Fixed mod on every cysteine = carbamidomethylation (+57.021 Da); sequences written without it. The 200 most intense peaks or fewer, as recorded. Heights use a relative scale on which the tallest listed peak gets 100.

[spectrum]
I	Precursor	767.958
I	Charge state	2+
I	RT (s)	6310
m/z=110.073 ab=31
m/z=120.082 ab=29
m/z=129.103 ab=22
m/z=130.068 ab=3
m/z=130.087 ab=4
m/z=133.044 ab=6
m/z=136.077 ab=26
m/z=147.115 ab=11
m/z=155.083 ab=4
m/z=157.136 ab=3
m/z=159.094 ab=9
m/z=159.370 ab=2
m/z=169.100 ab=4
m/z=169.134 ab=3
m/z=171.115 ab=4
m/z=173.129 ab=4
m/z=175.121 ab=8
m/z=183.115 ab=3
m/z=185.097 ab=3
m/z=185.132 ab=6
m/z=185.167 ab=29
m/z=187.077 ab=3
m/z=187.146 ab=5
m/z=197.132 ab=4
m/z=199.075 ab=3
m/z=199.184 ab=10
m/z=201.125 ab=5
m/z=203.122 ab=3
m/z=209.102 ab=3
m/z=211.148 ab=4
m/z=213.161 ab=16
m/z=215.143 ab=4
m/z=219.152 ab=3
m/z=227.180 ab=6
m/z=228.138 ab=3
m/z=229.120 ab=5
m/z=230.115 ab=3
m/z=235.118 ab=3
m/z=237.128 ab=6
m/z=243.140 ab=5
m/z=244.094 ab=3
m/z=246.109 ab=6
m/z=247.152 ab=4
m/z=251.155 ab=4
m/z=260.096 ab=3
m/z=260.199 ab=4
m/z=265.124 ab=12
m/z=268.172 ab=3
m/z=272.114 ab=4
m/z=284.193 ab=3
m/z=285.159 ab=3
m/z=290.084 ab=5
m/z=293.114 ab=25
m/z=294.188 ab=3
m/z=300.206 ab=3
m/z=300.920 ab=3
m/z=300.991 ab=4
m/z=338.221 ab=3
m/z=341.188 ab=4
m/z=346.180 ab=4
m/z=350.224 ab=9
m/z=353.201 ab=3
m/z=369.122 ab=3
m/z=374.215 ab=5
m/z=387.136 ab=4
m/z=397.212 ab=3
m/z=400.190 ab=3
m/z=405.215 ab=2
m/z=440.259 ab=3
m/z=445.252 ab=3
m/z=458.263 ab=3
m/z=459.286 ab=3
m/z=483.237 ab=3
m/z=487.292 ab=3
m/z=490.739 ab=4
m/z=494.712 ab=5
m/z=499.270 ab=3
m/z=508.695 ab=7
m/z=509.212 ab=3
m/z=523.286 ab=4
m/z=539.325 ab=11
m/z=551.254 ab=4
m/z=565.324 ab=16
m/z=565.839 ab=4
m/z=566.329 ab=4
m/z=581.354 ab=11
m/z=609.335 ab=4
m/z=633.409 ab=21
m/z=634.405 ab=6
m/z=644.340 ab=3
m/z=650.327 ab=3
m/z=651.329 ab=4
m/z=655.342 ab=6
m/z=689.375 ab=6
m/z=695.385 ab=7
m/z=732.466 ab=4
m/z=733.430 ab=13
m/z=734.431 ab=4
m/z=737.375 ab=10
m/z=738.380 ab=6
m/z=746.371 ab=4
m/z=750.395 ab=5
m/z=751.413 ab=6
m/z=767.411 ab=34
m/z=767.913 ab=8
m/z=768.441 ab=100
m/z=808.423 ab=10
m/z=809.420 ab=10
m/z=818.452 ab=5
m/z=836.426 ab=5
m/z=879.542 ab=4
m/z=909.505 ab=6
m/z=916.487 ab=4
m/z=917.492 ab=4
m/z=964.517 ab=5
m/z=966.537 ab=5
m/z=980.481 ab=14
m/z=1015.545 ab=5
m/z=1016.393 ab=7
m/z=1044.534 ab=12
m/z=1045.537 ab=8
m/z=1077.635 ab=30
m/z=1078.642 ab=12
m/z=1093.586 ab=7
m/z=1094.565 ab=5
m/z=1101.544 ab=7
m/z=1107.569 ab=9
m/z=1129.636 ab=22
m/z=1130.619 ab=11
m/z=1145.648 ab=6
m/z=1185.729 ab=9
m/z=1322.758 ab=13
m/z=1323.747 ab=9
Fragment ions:
y9: 1077.635
a2: 185.167
imm(F): 120.082
imm(Y): 136.077
y1-H2O: 129.103
y5: 633.409
b2: 213.161
y12: 1322.758
y9 iso1: 1078.642
y1: 147.115
y9^2: 539.325
int(SGT): 246.109
y7: 879.542
y2: 260.199
y6: 732.466
int(PTF): 346.180
y1-NH3: 130.087
b5-H2O: 440.259
int(PYLI): 487.292
b5: 458.263
Possible peptides: {"IVSGTPTFVPYLIK": "secure"}
Chemical formula: C75H119N15O19
Theoretical neutral mass: 1533.8807 Da
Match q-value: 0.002
From protein: Neuronal cell adhesion molecule (NRCAM, Q92823)
Protein positions: 807-820
Taxon: Homo sapiens
Precursor neutral mass: 1533.901 Da
Residues the ladder does not order: I1-V2, S3-T5, P6-T7, P10-L12

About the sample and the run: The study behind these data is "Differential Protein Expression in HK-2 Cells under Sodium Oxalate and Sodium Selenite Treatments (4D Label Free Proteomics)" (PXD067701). The analysed material came from Homo sapiens. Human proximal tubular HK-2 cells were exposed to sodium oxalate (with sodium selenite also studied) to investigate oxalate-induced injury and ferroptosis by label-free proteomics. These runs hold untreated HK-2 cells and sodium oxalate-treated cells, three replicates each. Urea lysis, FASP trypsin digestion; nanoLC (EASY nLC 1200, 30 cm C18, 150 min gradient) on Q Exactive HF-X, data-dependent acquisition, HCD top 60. Sample conditions: strain: HK-2; material: cells. Digestion of the proteins employed trypsin. MS/MS fragmentation: HCD.